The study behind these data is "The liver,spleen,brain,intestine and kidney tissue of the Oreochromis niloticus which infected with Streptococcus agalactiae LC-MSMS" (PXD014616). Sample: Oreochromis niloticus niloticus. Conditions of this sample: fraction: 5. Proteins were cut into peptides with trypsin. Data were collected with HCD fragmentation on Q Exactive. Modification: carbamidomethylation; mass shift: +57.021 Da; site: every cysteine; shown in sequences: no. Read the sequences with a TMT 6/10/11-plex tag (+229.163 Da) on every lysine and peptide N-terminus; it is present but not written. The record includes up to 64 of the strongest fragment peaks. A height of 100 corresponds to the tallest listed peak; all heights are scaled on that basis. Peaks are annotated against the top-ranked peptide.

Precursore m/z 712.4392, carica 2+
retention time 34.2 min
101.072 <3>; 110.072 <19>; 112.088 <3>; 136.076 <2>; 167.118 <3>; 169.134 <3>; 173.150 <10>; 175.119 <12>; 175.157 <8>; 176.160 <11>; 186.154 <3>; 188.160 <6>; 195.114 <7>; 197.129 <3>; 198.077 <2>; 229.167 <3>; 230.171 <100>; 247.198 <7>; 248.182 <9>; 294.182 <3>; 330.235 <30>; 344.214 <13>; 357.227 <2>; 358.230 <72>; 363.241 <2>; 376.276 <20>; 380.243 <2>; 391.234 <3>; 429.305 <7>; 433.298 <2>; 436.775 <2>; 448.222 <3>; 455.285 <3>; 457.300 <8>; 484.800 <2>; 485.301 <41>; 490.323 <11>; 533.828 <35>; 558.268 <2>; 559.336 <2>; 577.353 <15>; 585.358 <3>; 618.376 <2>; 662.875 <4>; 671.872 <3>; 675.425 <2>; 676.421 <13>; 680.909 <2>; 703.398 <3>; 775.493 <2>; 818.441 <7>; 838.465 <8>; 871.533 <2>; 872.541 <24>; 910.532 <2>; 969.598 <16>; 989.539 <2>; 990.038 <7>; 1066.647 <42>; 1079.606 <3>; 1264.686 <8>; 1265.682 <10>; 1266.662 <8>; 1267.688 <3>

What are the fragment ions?
376.28 -> y1 +K | 433.30 -> y2 +G | 490.32 -> y3 +G | 577.35 -> y4 +S | 676.42 -> y5 +V | 775.49 -> y6 +V | 872.54 -> y7 +P | 436.78 -> y7(2+) | 969.60 -> y8 +P | 485.30 -> y8(2+) | 1066.65 -> y9 +P | 533.83 -> y9(2+) | 358.23 -> b1 +Q | 455.29 -> b2 +P | 559.34 -> y4-H2O | 330.24 -> a1 | 167.12 -> int PP-CO | 169.13 -> int PV-CO | 195.11 -> int PP | 197.13 -> int PV | 294.18 -> int PPV | 391.23 -> int PPPV | 101.07 -> imm. Q | 230.17 -> tag ion

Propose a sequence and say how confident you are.
QPPPVVSGGK 99%
Likely co-fragmented peptide: NLQGYNQK [z=2] - 457.30 -> b2 | 585.36 -> b3 | 618.38 -> y3 | 838.47 -> y5 | 1079.61 -> y7